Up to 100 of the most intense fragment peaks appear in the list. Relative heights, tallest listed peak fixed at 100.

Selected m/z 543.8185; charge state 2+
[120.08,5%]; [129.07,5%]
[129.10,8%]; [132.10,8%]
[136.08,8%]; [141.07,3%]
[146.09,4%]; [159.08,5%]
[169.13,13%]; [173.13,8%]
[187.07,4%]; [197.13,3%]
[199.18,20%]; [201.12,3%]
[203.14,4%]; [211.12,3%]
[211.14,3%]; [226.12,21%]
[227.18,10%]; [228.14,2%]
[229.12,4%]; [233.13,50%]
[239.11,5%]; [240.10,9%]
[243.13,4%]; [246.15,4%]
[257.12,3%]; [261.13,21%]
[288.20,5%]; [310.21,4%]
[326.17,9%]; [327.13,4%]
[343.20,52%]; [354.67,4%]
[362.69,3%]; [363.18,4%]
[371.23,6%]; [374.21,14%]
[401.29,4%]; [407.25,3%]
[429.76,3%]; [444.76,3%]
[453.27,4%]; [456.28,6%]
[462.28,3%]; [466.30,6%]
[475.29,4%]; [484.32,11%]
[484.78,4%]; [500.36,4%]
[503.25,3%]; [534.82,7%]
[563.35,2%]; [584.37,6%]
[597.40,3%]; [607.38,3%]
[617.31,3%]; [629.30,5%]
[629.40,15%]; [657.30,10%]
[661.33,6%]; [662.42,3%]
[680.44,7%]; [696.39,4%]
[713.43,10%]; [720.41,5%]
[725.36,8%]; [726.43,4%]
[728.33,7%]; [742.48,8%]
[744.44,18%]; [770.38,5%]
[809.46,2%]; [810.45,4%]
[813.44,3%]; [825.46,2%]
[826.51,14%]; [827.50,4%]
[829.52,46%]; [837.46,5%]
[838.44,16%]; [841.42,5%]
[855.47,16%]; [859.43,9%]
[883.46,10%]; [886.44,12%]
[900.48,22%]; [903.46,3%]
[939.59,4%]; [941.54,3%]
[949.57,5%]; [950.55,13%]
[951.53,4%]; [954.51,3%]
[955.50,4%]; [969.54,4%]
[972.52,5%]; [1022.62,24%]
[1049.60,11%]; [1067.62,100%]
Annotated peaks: y2 +QV (246.15) | y3 +P (343.20) | y4 +L (456.28) | y5 +K (584.37) | y6 +E (713.43) | y7 +L (826.51) | y8 +L (939.59) | b2 +M[+15.9949]L (261.13) | b3 +L (374.21) | b4 +E (503.25) | b6 +KL (744.44) | b8 +PQ (969.54) | y2-18 (228.14) | y2-17 (229.12) | y3-17 (326.17) | y6-17 (696.39) | b2-64 (197.13) | b3-64 (310.21) | b6-64 (680.44) | b6-18 (726.43) | b8-18 (951.53) | a2 (233.13) | precursor-18^2 (534.82) | int. LEK (371.23) | int. LLEK (484.32)
Proposed peptide: M[+15.9949]LLEKLPQV
Probability: 99%
PTMs: oxidation on M1 | Calculated mass: 1085.6155 Da | Precursor error: +6.4 ppm | Bonds covered: 8 of 8 | Measured neutral mass: 1085.622 Da | Order not fixed by the main ion series: none
Likely co-fragmented peptide: QQSIERLLV, charge 2, m/z 543.31; its peaks: b2 (257.12) | y4 (500.36) | y5 (629.40) | y6 (742.48) | y7 (829.52) | b7 (855.47)

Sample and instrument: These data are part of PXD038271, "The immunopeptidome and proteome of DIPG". Sample source (organism): Homo sapiens. Sample conditions: strain: SU-DIPG35; material: cultured cells; health: diffuse intrinsic pontine glioma; medium: tumor stem medium; extract: HLA-A2 peptide pull-down (BB7.2); method: Q Exactive Plus, nanoLC-MS/MS DDA. No protease was added before measurement.